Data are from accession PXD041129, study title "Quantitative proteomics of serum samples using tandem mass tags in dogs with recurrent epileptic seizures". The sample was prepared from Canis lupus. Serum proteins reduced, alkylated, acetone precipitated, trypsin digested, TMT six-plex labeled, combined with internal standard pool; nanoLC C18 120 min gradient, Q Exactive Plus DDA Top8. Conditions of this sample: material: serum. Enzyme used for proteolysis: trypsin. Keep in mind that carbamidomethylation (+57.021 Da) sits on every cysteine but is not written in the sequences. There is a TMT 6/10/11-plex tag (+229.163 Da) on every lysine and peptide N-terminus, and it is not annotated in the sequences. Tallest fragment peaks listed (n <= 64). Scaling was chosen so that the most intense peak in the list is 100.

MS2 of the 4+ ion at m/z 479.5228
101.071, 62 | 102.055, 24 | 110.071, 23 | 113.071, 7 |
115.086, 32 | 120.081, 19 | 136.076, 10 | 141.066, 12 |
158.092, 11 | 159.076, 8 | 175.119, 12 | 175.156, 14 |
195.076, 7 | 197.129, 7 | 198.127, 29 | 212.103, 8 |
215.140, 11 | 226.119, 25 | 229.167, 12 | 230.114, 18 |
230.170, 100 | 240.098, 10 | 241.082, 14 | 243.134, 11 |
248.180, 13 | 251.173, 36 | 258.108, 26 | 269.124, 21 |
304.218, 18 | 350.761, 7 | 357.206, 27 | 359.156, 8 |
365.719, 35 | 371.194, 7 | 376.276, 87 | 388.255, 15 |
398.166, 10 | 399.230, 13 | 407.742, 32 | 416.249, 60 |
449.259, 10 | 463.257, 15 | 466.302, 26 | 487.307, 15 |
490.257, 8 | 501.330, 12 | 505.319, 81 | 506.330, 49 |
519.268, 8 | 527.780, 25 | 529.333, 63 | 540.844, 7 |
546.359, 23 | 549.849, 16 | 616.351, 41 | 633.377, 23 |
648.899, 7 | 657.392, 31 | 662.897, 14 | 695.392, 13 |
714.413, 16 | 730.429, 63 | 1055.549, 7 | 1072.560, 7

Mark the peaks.
| m/z | ion |
|---|---|
| 376.276 | y1 |
| 505.319 | y2 |
| 633.377 | y3 |
| 730.429 | y4 |
| 365.719 | y4(2+) |
| 416.249 | b1 |
| 529.333 | b2 |
| 657.392 | b3 |
| 714.413 | b4 |
| 1072.560 | b7 |
| 487.307 | y2-H2O |
| 616.351 | y3-NH3 |
| 357.206 | y4-NH3(2+) |
| 388.255 | a1 |
| 359.156 | int. TQE |
| 371.194 | int. QEL |
| 101.071 | imm. Q |
| 102.055 | imm. E |
| 230.170 | whole tag |

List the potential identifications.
{"WLQGTQELPQEK": "99%"}

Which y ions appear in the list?
y1, y2, y3 and y4.

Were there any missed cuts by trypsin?
None were missed.